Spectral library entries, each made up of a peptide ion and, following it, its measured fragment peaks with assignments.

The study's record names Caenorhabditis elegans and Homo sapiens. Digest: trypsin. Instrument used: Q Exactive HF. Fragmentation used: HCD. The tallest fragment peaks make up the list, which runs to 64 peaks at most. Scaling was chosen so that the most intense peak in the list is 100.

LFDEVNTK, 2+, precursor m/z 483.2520
70.0659  8
72.0815  15 = imm(V)
74.0605  3 = imm(T)
84.0452  3 = imm(E-18)
84.0815  7 = imm(K-17)
86.0971  100 = imm(L/I)
87.0556  3 = imm(N)
101.0715  3
102.0556  8 = imm(E)
104.0531  3
110.0718  18
120.0811  48 = imm(F)
129.1025  10 = y1-18
130.0861  5 = y1-17
136.0757  7
147.1131  11 = y1
155.1177  2
156.0768  15
159.0913  5
159.1125  4
169.1334  3
173.1287  9
175.1187  5
183.1134  5
187.0714  3
187.1075  4
189.0870  2
197.1289  2
199.0715  2
199.1077  3
201.1241  6
210.0432  2
210.0650  2
214.1180  2 = int(VN)
215.1390  4
216.0979  3 = int(NT)
217.0816  4 = int(DE-28)
221.1030  4
233.1651  29 = a2
244.1652  2
245.0770  9 = int(DE)
248.1620  5 = y2
249.0980  10
252.6133  2
261.1596  3 = b2
270.1204  4
312.1553  3
333.6956  3
344.1444  3 = int(DEV)
344.1917  2 = y3-18
345.1758  4 = y3-17
357.1498  5
362.2060  9 = y3
369.7115  2
392.1451  3 = int(FDE)
461.2723  6 = y4
488.2853  2
491.2220  3
504.2195  4
590.3134  6 = y5
601.3649  2
666.3801  4
705.3442  15 = y6
852.4110  7 = y7
Estimated confidence: almost certain

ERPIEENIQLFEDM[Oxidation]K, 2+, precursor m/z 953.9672
136.0762  7
141.1023  4
147.1129  17 = y1
152.0568  4
155.0813  4
169.0969  4
175.1192  8
199.1816  5
211.1437  4
227.1753  12
230.1498  20 = y2-64
233.1653  4
251.1509  5
269.1251  14 = b2-17
270.1470  4
284.1244  21
286.1507  14 = b2
294.1483  28 = y2
331.2350  9
345.1776  11 = y3-64
369.2130  7
385.1705  6
392.1471  4 = y3-17
397.2074  22
409.1764  7 = y3
434.7104  3 = b7^2
440.2514  5
468.2442  14
474.2198  7 = y4-64
491.2554  7 = b8^2
510.2920  6
538.2184  6 = y4
555.2831  8 = b9^2
576.3152  6
581.3298  6
596.3376  6
614.3525  100
621.2852  13 = y5-64
623.3796  10
685.2872  6 = y5
694.4152  4
727.4404  23
734.3652  5
754.3737  5 = b6
779.3824  3
857.4440  7
868.4130  9 = b7
912.9615  20
913.4467  9
921.9664  78 = parent-64^2
944.9565  18 = parent-18^2
959.5378  5
981.5087  10 = b8
1081.5586  6 = a9
1091.5370  4 = b9-18
1109.5535  20 = b9
1194.6414  11 = a10
1222.6385  18 = b10
1341.7036  8
1369.7041  11 = b11
1470.7701  4
1498.7505  16 = b12
1557.7593  5
1613.7769  33 = b13
Estimated confidence: almost certain

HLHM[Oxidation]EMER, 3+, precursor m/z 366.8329
84.0451  25 = imm(E-18)
84.0815  24
86.0971  74 = imm(L/I)
101.0716  8
102.0554  28 = imm(E)
104.0533  39 = imm(M)
110.0717  100 = imm(H)
112.0877  9 = imm(R-17)
115.0868  5
116.0712  6
120.0810  10
129.0659  5
129.1025  33
130.0866  20
131.0814  11
136.0763  9
147.1130  35
156.0769  70
157.1335  7
158.0925  8 = y1-17
159.0772  7
167.0817  25
169.0972  5
173.1285  14
175.1192  48 = y1
180.6109  80
183.1126  6
183.1491  10
185.0927  10
194.6083  29 = b3^2
195.0754  7
200.1390  6
201.1237  10
203.1032  11
211.1445  8
213.0874  7
223.1557  16 = a2
225.0993  9
233.0954  5
235.1186  12
236.1268  9
251.1503  31 = b2
253.1295  26
258.1447  15
276.1558  8
286.1477  5 = y2-18
287.1355  5 = y2-17
297.1571  5
300.6479  6
304.1618  13 = y2
334.7068  5
345.4994  19 = parent-64^3
370.1992  64 = b3-18
387.1984  17
388.2077  19 = b3
392.6757  12
435.2024  16 = y3
498.2313  7
503.2563  10
516.2422  13
546.2358  6 = y4-18
564.2470  14 = y4
647.2855  13 = y5-64
670.3887  5
Estimated confidence: almost certain

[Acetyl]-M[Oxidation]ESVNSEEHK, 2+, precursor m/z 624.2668
86.0972  15
98.0606  32
101.0716  6
102.0556  7 = imm(E)
102.0919  5
110.0718  32 = imm(H)
126.0551  4
129.0665  4
129.1026  16 = y1-18
130.0869  12 = y1-17
136.0764  6
147.1127  24 = y1
148.0433  5
159.0767  4
159.1137  5 = int(SV-28)
162.0583  15 = a1
171.0765  4
171.1123  4
175.1194  18
185.0922  4
186.1234  4
187.1080  7 = int(SV)
189.0877  5 = int(ES-28)
190.0533  100 = b1
199.0720  6 = int(ES-18)
201.1238  5
209.1048  4
210.0500  5
216.0977  4
217.0824  5 = int(ES)
221.1040  4
226.1186  4
227.1030  6
231.0968  12
249.0973  6 = int(EH-18)
255.0975  15 = b2-64
266.1612  12 = y2-18
267.1078  5 = int(EH)
271.0753  7
284.1712  21 = y2
297.1577  5
298.1384  5
304.1595  4
319.0959  9 = b2
388.1183  10 = b3-18
406.1264  4 = b3
413.2138  6 = y3
465.2275  6 = y8^2
583.2604  8
589.2779  5
592.2670  10 = parent-64^2
597.2253  4
606.2874  11
615.2612  7 = parent-18^2
629.2908  9 = y5
659.3527  6
659.4763  4
725.3167  4 = y6-18
726.3047  5 = y6-17
743.3298  20 = y6
842.4071  10 = y7
929.4302  12 = y8
1040.4626  9 = y9-18
1058.4795  20 = y9
Estimated confidence: almost certain

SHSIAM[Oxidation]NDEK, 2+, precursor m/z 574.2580
84.0450  3 = imm(E-18)
84.0814  13 = imm(K-17)
86.0971  7 = imm(L/I)
101.0714  6
102.0557  6 = imm(E)
110.0716  17 = imm(H)
128.0818  10
129.1024  26 = y1-18
130.0864  13 = y1-17
147.1128  30 = y1
152.0825  4
166.0622  7
167.0930  9
175.1198  6
179.0938  5
180.0764  4
195.0882  10
197.1040  19 = a2
200.1031  3
201.1231  5 = int(SI)
204.1342  3
207.0884  5 = b2-18
208.0718  18
218.1503  4
225.0983  100 = b2
229.1167  5
240.1335  5
242.1501  4
244.1654  34
248.1606  6
257.1613  4
258.1448  23 = y2-18
264.1098  4
272.1615  3 = int(SIA)
275.1720  5
276.1555  17 = y2
294.1189  12 = b3-18
300.1551  4
312.1294  16 = b3
317.1831  5
346.2098  10
348.1928  4
407.2059  5 = b4-18
415.2303  22
448.1472  4 = int(AM[Oxidation]ND)
489.7404  3
496.2513  4 = b5
498.7393  4 = y9-64^2
505.2263  5 = y4
521.7390  3 = y9-18^2
530.7383  4 = y9^2
533.2545  5
542.2548  5 = parent-64^2
556.3226  5
565.2527  4 = parent-18^2
588.2626  4 = y5-64
652.2687  3
659.3002  11 = y6-64
723.2971  7 = y6
772.3868  7 = y7-64
836.3857  4 = y7
859.4163  23 = y8-64
860.4327  3
923.4150  17 = y8
Estimated confidence: almost certain